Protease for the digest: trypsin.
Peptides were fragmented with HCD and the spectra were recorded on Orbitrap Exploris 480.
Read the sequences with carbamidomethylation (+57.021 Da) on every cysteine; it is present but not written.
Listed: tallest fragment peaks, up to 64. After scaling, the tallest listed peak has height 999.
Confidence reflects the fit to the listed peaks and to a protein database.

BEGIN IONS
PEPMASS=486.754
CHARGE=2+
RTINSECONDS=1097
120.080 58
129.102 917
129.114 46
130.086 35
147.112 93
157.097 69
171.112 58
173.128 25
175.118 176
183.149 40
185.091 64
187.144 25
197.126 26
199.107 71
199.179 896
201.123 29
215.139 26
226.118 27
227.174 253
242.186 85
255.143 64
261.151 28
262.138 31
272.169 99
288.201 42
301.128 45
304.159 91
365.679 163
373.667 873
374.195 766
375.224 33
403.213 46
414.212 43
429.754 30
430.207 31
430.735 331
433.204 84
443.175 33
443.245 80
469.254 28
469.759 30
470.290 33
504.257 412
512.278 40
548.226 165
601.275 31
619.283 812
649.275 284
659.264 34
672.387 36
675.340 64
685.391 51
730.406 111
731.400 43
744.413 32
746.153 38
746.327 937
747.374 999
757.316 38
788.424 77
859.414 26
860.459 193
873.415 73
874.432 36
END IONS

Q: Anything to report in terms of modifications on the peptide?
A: Negative.

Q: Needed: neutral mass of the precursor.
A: 971.493 Da, found by subtracting 1.00728 from the m/z and multiplying the difference by 2.

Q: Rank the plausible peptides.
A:
  ILPTDEER	0.99

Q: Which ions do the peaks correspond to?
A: 746.327 (y6) | 199.179 (a2) | 373.667 (y6++) | 649.275 (y5) | 227.174 (b2) | 175.118 (y1) | 548.226 (y4) | 304.159 (y2) | 433.204 (y3) | 129.114 (R immonium) | 443.175 (int(PTDE)) | 430.207 (y7++) | 859.414 (y7)

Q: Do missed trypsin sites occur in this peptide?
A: The peptide contains none.

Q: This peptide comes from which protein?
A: GBD/FH3 domain-containing protein (frl-1, A0A7R9SVK3), residues 831 to 838.